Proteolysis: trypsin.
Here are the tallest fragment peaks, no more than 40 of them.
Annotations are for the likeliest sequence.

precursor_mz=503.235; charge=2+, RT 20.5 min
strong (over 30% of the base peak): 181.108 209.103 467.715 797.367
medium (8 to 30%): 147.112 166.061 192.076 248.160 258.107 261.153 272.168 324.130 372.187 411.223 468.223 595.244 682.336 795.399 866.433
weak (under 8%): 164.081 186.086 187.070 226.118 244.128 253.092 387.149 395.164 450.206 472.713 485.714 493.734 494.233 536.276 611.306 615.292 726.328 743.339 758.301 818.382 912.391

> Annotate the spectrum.
147.112 is y1; 248.160 is y2; 411.223 is y3; 611.306 is y5; 682.336 is y6; 797.367 is y7; 467.715 is y8++; 209.103 is b2; 324.130 is b3; 395.164 is b4; 595.244 is b6; 758.301 is b7; 181.108 is a2; 494.233 is p-H2O++; 187.070 is int DA; 253.092 is int HD; 258.107 is int DAA; 387.149 is int DAAE

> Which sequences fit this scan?
AHDAAEYTK
ID confidence: secure, 99%

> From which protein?
Late embryogenesis abundant protein 7 (LEA7, Q96270), residues 95 to 103; it is shared, with other genes numbering 1.

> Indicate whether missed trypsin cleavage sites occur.
The peptide contains none.

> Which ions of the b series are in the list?
b2, b3, b4, b6 and b7.

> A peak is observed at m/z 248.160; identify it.
The signal at m/z 248.160 is annotated y2: the last 2 residues (TK), charge 1+.